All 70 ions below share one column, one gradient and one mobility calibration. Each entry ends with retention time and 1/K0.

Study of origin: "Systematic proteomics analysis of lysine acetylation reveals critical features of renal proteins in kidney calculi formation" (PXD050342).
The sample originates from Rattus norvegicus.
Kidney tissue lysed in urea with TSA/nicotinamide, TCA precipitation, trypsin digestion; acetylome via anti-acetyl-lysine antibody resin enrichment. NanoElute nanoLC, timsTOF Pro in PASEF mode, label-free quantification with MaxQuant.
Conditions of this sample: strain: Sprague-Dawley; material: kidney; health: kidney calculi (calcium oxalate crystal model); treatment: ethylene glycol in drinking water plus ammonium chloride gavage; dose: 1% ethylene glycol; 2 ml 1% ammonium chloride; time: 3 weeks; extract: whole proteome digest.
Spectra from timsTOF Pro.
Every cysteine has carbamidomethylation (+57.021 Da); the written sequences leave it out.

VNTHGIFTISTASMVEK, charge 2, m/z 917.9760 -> 1/K0 1.158, RT 54.1 min
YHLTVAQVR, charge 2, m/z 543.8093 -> 1/K0 0.905, RT 23.5 min
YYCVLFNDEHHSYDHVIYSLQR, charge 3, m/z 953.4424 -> 1/K0 1.109, RT 58.1 min
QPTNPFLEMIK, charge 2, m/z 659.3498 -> 1/K0 0.978, RT 74.3 min
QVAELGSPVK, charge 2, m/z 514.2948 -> 1/K0 0.852, RT 23.5 min
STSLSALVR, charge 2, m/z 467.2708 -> 1/K0 0.829, RT 36.9 min
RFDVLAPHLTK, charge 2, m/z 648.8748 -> 1/K0 0.990, RT 36.2 min
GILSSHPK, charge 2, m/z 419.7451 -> 1/K0 0.824, RT 9.3 min
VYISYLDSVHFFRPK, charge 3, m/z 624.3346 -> 1/K0 0.891, RT 66.2 min
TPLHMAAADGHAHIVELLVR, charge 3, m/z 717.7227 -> 1/K0 1.018, RT 52.9 min
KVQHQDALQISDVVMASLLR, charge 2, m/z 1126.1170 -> 1/K0 1.297, RT 78.3 min
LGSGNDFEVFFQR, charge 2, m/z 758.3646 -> 1/K0 1.020, RT 72.6 min
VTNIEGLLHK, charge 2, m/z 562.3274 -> 1/K0 0.914, RT 39.3 min
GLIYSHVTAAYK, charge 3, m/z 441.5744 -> 1/K0 0.781, RT 31.3 min
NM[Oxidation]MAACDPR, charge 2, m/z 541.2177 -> 1/K0 0.892, RT 10.9 min
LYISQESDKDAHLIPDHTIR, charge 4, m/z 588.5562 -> 1/K0 0.913, RT 37.7 min
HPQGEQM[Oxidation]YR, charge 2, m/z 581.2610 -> 1/K0 0.887, RT 7.4 min
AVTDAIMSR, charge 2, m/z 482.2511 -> 1/K0 0.825, RT 26.9 min
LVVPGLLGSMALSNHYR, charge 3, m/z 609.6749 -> 1/K0 0.978, RT 75.1 min
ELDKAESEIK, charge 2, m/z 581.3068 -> 1/K0 0.967, RT 11.4 min
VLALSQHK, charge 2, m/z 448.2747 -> 1/K0 0.857, RT 11.6 min
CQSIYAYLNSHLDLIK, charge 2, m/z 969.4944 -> 1/K0 1.252, RT 77.4 min
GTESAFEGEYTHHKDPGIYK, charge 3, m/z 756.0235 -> 1/K0 0.997, RT 23.5 min
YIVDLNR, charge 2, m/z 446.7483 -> 1/K0 0.822, RT 34.3 min
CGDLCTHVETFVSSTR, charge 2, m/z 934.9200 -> 1/K0 1.172, RT 45.5 min
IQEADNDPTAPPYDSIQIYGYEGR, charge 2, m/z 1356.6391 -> 1/K0 1.350, RT 62.6 min
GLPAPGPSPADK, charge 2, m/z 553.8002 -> 1/K0 0.889, RT 20.5 min
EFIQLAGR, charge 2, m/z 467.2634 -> 1/K0 0.824, RT 40.2 min
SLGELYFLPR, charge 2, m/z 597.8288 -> 1/K0 0.934, RT 73.4 min
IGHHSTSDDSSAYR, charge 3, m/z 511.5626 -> 1/K0 0.804, RT 6.5 min
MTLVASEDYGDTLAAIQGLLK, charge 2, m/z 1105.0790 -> 1/K0 1.271, RT 82.5 min
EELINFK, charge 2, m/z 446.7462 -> 1/K0 0.811, RT 40.4 min
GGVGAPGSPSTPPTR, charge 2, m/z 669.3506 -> 1/K0 0.956, RT 15.3 min
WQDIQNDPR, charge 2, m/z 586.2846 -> 1/K0 0.943, RT 18.4 min
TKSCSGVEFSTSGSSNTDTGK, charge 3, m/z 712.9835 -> 1/K0 0.916, RT 13.1 min
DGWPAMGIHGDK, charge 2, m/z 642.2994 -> 1/K0 0.963, RT 36.3 min
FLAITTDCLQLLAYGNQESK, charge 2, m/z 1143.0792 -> 1/K0 1.307, RT 79.5 min
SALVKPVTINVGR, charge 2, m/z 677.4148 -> 1/K0 1.024, RT 37.7 min
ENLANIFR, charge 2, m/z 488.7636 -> 1/K0 0.845, RT 51.6 min
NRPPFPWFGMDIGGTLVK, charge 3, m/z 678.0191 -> 1/K0 0.894, RT 79.7 min
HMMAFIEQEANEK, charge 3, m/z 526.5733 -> 1/K0 0.852, RT 39.1 min
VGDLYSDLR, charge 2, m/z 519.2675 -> 1/K0 0.879, RT 36.9 min
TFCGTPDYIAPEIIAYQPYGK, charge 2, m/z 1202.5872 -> 1/K0 1.303, RT 77.8 min
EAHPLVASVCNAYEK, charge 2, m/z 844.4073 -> 1/K0 1.113, RT 30.1 min
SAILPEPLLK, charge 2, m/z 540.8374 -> 1/K0 0.858, RT 60.2 min
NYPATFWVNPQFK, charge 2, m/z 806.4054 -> 1/K0 1.063, RT 71.0 min
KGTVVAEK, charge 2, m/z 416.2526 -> 1/K0 0.804, RT 6.3 min
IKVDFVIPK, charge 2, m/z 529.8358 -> 1/K0 0.912, RT 51.4 min
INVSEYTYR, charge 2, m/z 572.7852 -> 1/K0 0.930, RT 32.0 min
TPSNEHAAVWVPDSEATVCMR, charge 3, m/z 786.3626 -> 1/K0 0.960, RT 48.2 min
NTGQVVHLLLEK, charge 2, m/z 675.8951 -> 1/K0 1.022, RT 48.0 min
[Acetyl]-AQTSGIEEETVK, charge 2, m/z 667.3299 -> 1/K0 0.969, RT 33.2 min
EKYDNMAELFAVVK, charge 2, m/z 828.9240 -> 1/K0 1.092, RT 70.5 min
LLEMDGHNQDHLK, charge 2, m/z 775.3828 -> 1/K0 1.075, RT 18.5 min
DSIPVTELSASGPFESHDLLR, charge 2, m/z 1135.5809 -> 1/K0 1.316, RT 71.9 min
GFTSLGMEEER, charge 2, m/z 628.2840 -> 1/K0 0.963, RT 36.6 min
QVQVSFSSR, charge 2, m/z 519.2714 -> 1/K0 0.864, RT 23.7 min
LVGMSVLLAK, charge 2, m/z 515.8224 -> 1/K0 0.880, RT 63.1 min
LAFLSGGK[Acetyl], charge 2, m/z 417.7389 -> 1/K0 0.778, RT 33.5 min
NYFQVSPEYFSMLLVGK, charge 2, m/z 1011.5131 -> 1/K0 1.230, RT 82.8 min
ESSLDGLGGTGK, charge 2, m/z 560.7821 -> 1/K0 0.898, RT 20.4 min
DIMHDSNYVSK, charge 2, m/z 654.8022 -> 1/K0 0.980, RT 21.3 min
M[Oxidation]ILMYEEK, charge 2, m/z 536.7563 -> 1/K0 0.908, RT 31.7 min
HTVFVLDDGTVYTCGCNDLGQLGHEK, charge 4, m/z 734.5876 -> 1/K0 1.006, RT 59.2 min
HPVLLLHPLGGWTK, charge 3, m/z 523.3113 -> 1/K0 0.896, RT 55.1 min
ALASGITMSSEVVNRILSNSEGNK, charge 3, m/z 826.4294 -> 1/K0 0.965, RT 80.8 min
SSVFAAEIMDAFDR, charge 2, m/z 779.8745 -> 1/K0 1.059, RT 80.0 min
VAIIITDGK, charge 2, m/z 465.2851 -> 1/K0 0.813, RT 36.1 min
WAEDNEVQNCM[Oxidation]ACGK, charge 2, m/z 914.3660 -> 1/K0 1.101, RT 26.8 min
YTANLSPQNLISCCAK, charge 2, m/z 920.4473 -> 1/K0 1.128, RT 54.0 min